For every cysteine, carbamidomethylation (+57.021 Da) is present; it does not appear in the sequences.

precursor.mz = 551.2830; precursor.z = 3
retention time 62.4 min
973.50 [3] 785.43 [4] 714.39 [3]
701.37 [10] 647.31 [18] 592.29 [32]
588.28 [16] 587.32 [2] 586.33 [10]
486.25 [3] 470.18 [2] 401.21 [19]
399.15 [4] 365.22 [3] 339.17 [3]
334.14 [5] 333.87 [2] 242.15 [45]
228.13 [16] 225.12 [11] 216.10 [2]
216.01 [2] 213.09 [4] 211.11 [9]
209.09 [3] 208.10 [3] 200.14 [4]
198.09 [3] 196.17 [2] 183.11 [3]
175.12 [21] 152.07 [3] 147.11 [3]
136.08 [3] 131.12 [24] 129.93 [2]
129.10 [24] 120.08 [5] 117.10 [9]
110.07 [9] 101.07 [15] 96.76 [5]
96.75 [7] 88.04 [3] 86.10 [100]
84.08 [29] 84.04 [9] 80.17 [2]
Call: IQVQPDADAQGKPER
Confidence: almost certain
Mods: none
Precursor mass error: -3.3 ppm
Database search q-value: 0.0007
Protein match: K Homology domain-containing protein (TRIADDRAFT_53440, B3RP85)
Residues the ladder does not order: I1-Q2, V3-Q4, P5-D6, A7-D8, G11-K12, P13-E14
Fragment assignments:
175.12 → y1 +R
401.21 → y3 +PE
586.33 → y5 +GK
714.39 → y6 +Q
785.43 → y7 +A
486.25 → y9 2+ +AD
592.29 → y11 2+ +PD
242.15 → b2 +IQ
647.31 → y12-H2O 2+
225.12 → b2-NH3
200.14 → internal-QV-CO
213.09 → internal-PD
228.13 → internal-QV
399.15 → internal-PDAD
470.18 → internal-PDADA
84.04 → immonium E-H2O
84.08 → immonium K-NH3
86.10 → immonium L/I
88.04 → immonium D
101.07 → immonium Q

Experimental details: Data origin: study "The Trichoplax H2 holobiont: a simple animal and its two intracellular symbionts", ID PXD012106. Taxonomy: Trichoplax sp. H2. The proteins underwent trypsin digestion. These are HCD spectra acquired on Q Exactive.